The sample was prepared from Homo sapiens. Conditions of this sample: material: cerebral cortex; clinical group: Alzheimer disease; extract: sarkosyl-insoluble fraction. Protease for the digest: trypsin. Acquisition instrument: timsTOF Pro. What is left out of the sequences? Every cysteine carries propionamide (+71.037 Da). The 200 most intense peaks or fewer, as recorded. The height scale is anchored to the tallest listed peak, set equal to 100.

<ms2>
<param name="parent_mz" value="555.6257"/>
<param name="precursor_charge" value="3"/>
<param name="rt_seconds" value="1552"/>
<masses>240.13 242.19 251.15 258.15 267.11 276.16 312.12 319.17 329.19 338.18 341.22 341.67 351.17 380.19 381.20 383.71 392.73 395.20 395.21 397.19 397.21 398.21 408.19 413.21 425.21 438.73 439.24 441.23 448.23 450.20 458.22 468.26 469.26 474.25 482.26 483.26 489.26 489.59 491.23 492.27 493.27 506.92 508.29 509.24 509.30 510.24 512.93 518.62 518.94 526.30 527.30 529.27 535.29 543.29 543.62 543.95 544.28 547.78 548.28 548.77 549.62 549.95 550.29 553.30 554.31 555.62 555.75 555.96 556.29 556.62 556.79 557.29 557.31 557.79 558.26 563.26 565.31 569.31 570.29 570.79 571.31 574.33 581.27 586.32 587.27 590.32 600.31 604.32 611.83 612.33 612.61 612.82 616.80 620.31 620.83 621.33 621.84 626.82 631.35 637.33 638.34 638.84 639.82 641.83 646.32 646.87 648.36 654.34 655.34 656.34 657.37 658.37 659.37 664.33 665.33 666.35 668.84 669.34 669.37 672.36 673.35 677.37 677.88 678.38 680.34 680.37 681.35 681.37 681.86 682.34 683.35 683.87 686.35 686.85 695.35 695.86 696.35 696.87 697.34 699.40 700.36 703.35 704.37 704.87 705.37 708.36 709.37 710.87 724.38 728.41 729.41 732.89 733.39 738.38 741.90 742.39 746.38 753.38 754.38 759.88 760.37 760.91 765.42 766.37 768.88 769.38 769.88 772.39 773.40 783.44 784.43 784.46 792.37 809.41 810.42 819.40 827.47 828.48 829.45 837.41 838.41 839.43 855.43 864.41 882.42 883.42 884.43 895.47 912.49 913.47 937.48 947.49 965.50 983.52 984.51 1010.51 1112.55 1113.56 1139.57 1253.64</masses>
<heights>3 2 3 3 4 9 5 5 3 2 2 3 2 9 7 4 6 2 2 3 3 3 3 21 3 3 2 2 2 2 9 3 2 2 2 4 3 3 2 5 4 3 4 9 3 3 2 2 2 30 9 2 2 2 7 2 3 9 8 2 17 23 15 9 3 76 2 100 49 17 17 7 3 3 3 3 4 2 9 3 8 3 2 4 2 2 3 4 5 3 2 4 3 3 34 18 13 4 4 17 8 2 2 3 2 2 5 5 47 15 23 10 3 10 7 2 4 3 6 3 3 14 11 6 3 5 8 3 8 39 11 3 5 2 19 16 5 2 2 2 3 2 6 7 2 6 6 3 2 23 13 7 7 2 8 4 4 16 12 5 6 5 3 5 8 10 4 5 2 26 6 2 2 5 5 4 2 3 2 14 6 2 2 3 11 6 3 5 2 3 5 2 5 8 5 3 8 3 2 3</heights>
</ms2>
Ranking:
- [Glu->pyro-Glu]-EAELKEAEKELHEK [0.70]
Neutral mass: 1663.855 Da
Ions assigned: {"276.16": "y2", "413.21": "y3", "526.30": "y4", "655.34": "y5", "783.44": "y6", "912.49": "y7", "983.52": "y8", "492.27": "y8^2+", "1112.55": "y9", "620.83": "y10^2+", "677.37": "y11^2+", "741.90": "y12^2+", "312.12": "b3", "425.21": "b4", "553.30": "b5", "682.34": "b6", "341.67": "b6^2+", "753.38": "b7", "882.42": "b8", "1010.51": "b9", "1139.57": "b10", "570.29": "b10^2+", "626.82": "b11^2+", "695.35": "b12^2+", "759.88": "b13^2+", "258.15": "y2-H2O", "395.21": "y3-H2O", "508.29": "y4-H2O", "637.33": "y5-H2O", "319.17": "y5-H2O^2+", "765.42": "y6-H2O", "383.71": "y6-NH3^2+", "895.47": "y7-NH3", "448.23": "y7-NH3^2+", "965.50": "y8-H2O", "483.26": "y8-H2O^2+", "547.78": "y9-H2O^2+", "611.83": "y10-H2O^2+", "732.89": "y12-H2O^2+", "535.29": "b5-H2O", "664.33": "b6-H2O", "864.41": "b8-H2O", "686.35": "b12-H2O^2+", "397.21": "a4", "654.34": "a6", "549.62": "parent-H2O^3+", "549.95": "parent-NH3^3+", "555.62": "parent^3+", "242.19": "internal LK", "251.15": "internal LH", "380.19": "internal ELH", "458.22": "internal KEAE", "509.24": "internal ELHE", "510.24": "internal ELHE isotope", "527.30": "y4 isotope", "548.28": "y9-H2O^2+ isotope", "550.29": "parent-NH3^3+ isotope", "555.96": "parent^3+ isotope", "556.29": "parent^3+ 2nd isotope", "556.62": "parent^3+ 3rd isotope", "570.79": "b10^2+ isotope", "612.33": "y10-H2O^2+ isotope", "621.33": "y10^2+ isotope", "621.84": "y10^2+ 2nd isotope", "638.34": "y5-H2O isotope", "656.34": "y5 isotope", "677.88": "y11^2+ isotope", "678.38": "y11^2+ 2nd isotope", "683.35": "b6 isotope", "686.85": "b12-H2O^2+ isotope", "695.86": "b12^2+ isotope", "696.35": "b12^2+ 2nd isotope", "733.39": "y12-H2O^2+ isotope", "754.38": "b7 isotope", "760.37": "b13^2+ isotope", "784.43": "y6 isotope", "883.42": "b8 isotope", "884.43": "b8 2nd isotope", "1113.56": "y9 isotope"}